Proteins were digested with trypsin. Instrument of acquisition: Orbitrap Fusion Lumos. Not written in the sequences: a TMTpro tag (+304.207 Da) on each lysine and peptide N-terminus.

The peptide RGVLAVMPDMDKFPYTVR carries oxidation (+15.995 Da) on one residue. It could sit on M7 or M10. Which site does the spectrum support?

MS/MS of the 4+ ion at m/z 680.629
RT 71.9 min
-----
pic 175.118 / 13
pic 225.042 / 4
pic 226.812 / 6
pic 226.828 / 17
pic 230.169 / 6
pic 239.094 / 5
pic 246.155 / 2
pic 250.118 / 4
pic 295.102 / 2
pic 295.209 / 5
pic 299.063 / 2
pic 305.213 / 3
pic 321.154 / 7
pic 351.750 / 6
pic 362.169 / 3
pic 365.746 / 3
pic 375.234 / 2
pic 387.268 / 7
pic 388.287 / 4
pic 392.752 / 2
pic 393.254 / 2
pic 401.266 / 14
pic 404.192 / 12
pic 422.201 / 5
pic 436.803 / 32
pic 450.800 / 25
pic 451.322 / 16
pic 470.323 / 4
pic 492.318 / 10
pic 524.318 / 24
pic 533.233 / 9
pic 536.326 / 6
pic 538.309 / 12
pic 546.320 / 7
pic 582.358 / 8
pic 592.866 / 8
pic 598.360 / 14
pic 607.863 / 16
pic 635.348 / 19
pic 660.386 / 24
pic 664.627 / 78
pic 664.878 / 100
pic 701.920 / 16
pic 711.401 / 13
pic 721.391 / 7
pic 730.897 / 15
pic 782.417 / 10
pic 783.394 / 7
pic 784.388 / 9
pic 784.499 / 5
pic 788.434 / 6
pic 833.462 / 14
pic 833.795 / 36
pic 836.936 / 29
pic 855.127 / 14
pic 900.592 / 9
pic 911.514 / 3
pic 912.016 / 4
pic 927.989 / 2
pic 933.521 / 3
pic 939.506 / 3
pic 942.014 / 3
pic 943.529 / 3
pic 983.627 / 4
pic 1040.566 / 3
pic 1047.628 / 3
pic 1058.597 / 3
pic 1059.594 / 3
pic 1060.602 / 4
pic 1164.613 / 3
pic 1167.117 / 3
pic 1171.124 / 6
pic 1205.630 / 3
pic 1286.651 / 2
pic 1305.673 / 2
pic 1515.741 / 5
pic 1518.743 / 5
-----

The residue carrying it is M7: RGVLAVM[Oxidation]PDMDKFPYTVR. b7 2+ at 524.318, y9 2+ at 730.897 and y11 2+ at 836.936 can be matched with the modification on M7, but not with it on M10.

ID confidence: confident
Fragment ions: 175.118 (y1) | 305.213 (cleaved tag) | 362.169 (internal PYT) | 365.746 (b4 2+) | 375.234 (y3) | 392.752 (b5-NH3 2+) | 401.266 (b5 2+) | 450.800 (b6 2+) | 524.318 (b7 2+) | 607.863 (y7 2+) | 635.348 (y5) | 664.627 (precursor-CH4SO 4+) | 664.878 (precursor-CH4SO 4+ 13C) | 730.897 (y9 2+) | 782.417 (y6) | 784.499 (b5-NH3) | 836.936 (y11 2+) | 900.592 (b6) | 983.627 (b7-CH4SO) | 1047.628 (b7) | 1164.613 (b15-NH3 2+)